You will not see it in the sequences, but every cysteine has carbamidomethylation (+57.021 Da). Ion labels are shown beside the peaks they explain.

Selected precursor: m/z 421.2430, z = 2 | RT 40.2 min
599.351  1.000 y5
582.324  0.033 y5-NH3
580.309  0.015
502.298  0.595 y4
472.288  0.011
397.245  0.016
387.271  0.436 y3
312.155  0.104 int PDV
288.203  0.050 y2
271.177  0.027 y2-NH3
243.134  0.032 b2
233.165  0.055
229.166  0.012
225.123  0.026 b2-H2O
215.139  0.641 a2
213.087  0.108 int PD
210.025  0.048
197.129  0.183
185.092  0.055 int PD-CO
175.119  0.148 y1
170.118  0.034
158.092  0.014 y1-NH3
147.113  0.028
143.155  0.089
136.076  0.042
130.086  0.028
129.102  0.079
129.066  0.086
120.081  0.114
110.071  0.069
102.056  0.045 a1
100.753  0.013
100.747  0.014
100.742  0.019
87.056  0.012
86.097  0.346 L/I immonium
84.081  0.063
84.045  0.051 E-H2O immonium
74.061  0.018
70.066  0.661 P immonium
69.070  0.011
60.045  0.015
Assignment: EIPDVIR [0.99]
Mods: none; Intensity explained: 80%; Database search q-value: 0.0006; Protein: Fragile X related 2, frx2 (A0A3Q0KCP9); Precursor neutral mass: 840.471 Da

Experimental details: The sample is from Schistosoma mansoni. Sample details: material: esophageal fragment; time: adult, 45 days after mouse infection. The protein sample was treated with trypsin for digestion.